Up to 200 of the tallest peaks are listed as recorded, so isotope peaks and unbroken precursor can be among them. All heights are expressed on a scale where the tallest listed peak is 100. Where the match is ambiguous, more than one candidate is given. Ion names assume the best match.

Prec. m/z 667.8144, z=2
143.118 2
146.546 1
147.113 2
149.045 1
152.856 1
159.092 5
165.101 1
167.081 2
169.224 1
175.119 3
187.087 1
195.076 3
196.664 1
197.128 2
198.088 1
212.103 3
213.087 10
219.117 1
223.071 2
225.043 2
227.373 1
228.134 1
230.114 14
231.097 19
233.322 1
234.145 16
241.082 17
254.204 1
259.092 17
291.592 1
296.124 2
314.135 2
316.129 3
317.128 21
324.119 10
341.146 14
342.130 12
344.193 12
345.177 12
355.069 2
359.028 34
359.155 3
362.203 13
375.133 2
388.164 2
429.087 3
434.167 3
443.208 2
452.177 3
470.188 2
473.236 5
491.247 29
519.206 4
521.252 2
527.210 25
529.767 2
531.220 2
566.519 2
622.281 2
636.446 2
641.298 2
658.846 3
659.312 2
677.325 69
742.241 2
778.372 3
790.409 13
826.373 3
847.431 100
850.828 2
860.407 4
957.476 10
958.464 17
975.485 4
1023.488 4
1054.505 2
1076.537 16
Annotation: 147.113 y(1) +K; 234.145 y(2) +S; 362.203 y(3) +Q; 491.247 y(4) +E; 677.325 y(5) +W; 790.409 y(6) +L; 847.431 y(7) +G; 975.485 y(8) +Q; 1076.537 y(9) +T; 259.092 b(2) +EE; 344.193 y(3)-H2O; 345.177 y(3)-NH3; 473.236 y(4)-H2O; 957.476 y(8)-H2O; 958.464 y(8)-NH3; 529.767 y(9)-H2O 2+; 241.082 b(2)-H2O; 342.130 b(3)-H2O; 470.188 b(4)-H2O; 527.210 b(5)-H2O; 826.373 b(7)-H2O; 231.097 a(2); 212.103 int TQ-H2O; 230.114 int TQ; 316.129 int WE; 341.146 int ETQ-H2O; 359.155 int ETQ; 531.220 int WEQS; 159.092 imm. W
Leading candidate: EETQGLWEQSK, confident, 99%
Calculated mass: 1333.6150 Da
Mass error: -0.6 ppm
Matched intensity: 74%
Bonds covered: 9 of 10
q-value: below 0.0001
Protein match: Nucleic acid dioxygenase ALKBH1 (Alkbh1, P0CB42)
Protein positions: 138-148
Taxon: Mus musculus
Measured neutral mass: 1333.614 Da
Order taken from the database: none

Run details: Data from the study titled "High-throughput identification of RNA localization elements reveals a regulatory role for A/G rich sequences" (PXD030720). The sample was sourced from Mus musculus. Conditions of this sample: material: RNA pull-down eluate from differentiated neuronal cell lysate; extract: desthiobiotinylated RNA affinity purification. Proteolytic enzyme: trypsin. Recorded on Q Exactive HF. Fragments with a clear isotope pattern were recalculated as singly charged ions.